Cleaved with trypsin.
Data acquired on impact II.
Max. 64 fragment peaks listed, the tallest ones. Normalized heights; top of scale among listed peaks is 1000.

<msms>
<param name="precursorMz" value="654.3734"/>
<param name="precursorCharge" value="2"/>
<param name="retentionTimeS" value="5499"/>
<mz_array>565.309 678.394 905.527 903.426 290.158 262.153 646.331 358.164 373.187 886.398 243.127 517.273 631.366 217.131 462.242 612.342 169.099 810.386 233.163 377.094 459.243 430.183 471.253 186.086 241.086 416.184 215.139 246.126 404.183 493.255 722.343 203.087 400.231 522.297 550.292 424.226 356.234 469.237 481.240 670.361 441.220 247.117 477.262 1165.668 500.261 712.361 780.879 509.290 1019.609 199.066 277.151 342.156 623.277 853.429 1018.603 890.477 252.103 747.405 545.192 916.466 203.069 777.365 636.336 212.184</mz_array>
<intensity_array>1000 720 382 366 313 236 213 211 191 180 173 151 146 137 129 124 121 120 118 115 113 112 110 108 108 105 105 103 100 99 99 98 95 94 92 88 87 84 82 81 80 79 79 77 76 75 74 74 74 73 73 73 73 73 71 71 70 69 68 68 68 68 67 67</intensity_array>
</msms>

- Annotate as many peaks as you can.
  262.153: y2
565.309: y5
678.394: y6
905.527: y8
1018.603: y9
1165.668: y10
517.273: b5
612.342: b6-H2O
1019.609: y9 iso1

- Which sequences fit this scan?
  AAFLNLIGFVSR
Posterior probability: 99%

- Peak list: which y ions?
  y2, y5, y6, y8, y9 and y10.

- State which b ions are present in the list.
  b5.

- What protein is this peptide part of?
  Biliverdin reductase A (Blvra, P46844), residues 33 to 44.